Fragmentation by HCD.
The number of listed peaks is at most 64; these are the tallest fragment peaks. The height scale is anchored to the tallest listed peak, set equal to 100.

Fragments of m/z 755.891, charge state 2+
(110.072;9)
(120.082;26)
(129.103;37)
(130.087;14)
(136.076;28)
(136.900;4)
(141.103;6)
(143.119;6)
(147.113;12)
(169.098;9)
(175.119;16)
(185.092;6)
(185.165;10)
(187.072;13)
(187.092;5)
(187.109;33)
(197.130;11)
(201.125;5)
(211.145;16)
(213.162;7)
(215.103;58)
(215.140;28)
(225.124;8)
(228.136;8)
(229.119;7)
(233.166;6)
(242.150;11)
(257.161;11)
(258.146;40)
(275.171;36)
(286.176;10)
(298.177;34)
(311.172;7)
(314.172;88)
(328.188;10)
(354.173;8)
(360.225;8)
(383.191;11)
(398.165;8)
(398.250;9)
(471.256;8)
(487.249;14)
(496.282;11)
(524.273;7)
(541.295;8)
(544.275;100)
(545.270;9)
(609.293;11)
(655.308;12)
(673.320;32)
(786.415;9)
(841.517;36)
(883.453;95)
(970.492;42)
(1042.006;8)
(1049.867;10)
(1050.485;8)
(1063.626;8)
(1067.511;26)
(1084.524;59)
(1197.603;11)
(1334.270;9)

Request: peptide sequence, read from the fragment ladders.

For precursor m/z 755.891 and charge 2+: neutral mass 1509.767 Da.

y ions: C-terminus first, starting mass water plus a proton (19.018):
y1 147.113: +128.095 = K
y2 275.171: +128.058 = Q
y4 487.249: +212.078 = a gap (could be D + P, in either order)
y5 544.275: +57.026 = G
y6 673.320: +129.045 = E
y7 786.415: +113.095 = L/I
y8 883.453: +97.038 = P
y9 970.492: +87.039 = S
y10 1084.524: +114.032 = N
y11 1197.603: +113.079 = L/I
Mass difference, last y ion to MH+: 313.17 = residues not identified by this step

Reading the b ions from the N-terminus, with a proton (1.007) as the start:
b2 215.103: +214.096 = a gap (could be D + V, in either order)
b3 314.172: +99.069 = V
b5 541.295: +227.123 = a gap (could be A + R, or L/I + N, or Q + V, in either order)

So far the sequence reads (214.096 Da)VLNSPLEG(212.078 Da)QK, with masses in place of the unread parts. Each L may be isoleucine.

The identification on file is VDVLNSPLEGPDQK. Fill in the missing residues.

214.096 Da is VD, whose residues add up to 214.095.
212.078 Da is PD, whose residues add up to 212.080.
Whole peptide: calculated 1509.767 Da, measured 1509.767.

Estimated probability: 99%
Assigned peaks:
129.103	y1-H2O
130.087	y1-NH3
147.113	y1
185.092	internal SP
185.165	internal VL-CO
187.072	internal EG
187.109	a2
211.145	internal PL
213.162	internal VL
215.103	b2
228.136	internal LN
257.161	y2-H2O
258.146	y2-NH3
275.171	y2
286.176	a3
298.177	internal SPL
314.172	b3
328.188	internal DVL
398.165	internal GPDQ
487.249	y4
524.273	b5-NH3
541.295	b5
544.275	y5
609.293	internal PLEGPD
655.308	y6-H2O
673.320	y6
786.415	y7
883.453	y8
970.492	y9
1067.511	y10-NH3
1084.524	y10
1197.603	y11